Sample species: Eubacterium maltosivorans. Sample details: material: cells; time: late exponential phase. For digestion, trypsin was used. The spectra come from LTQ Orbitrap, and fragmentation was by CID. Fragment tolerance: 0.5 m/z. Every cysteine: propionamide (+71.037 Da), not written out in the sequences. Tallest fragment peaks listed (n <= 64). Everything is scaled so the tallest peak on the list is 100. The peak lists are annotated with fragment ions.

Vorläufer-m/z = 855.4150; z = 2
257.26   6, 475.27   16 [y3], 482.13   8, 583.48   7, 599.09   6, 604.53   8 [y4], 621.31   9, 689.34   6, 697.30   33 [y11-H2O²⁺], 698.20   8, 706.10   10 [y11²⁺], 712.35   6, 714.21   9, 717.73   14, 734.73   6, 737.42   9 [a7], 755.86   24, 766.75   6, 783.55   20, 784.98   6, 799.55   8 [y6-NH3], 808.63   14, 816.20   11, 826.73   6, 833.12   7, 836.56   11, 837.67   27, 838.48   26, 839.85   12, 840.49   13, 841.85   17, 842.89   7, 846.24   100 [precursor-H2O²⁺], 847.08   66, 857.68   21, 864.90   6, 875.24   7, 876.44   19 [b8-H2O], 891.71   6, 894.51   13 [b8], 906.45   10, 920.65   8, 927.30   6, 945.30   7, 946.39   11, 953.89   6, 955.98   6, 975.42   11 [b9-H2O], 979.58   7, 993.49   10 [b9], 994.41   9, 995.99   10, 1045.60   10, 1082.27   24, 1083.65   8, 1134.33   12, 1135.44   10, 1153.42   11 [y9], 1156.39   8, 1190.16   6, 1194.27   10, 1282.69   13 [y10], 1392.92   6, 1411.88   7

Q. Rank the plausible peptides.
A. EAVQEAHEVLENWR
Reliability: almost certain
Competing matches: none

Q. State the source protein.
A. Uncharacterized protein (CPZ25_008680, A0A4P9C9P0), residues 96 to 109.

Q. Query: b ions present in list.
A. b8 and b9.